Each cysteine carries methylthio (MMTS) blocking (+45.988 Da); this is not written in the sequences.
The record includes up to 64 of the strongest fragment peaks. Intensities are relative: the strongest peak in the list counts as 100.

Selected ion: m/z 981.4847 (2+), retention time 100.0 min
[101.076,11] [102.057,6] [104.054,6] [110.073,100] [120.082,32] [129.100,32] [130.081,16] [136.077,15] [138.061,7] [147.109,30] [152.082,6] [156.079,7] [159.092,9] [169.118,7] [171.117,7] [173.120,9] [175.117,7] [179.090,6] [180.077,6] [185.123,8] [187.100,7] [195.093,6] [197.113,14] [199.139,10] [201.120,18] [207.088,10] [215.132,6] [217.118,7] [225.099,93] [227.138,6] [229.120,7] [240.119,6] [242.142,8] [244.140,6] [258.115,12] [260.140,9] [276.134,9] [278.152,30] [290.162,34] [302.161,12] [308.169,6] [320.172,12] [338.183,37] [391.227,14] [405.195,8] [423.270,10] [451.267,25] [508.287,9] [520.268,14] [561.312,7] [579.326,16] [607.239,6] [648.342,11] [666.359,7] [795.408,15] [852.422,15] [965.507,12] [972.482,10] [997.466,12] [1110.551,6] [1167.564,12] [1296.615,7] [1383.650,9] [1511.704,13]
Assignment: HSLLGASGEISDFQEIMK
Confidence: confident, 99%
Chemical formula: C85H136N22O29S | Explained intensity: 56% | Bonds covered: 11 of 17 | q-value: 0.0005 | Measured neutral mass: 1960.955 Da
Ions assigned:
278.152  y2
648.342  y5
795.408  y6
997.466  y8
1110.551  y9
1296.615  y11
1383.650  y12
1511.704  y14
225.099  b2
338.183  b3
451.267  b4
508.287  b5
579.326  b6
666.359  b7
852.422  b9
965.507  b10
1167.564  b12
207.088  b2-H2O
320.172  b3-H2O
561.312  b6-H2O
423.270  a4
972.482  prec-H2O 2+
276.134  FQ internal
104.054  immonium M
110.073  immonium H
120.082  immonium F

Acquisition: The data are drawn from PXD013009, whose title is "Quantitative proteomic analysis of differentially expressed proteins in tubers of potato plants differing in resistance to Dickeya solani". Sample from Solanum tuberosum. The sample: material: tuber tissue. enzyme=trypsin. Spectrometer: Q Exactive.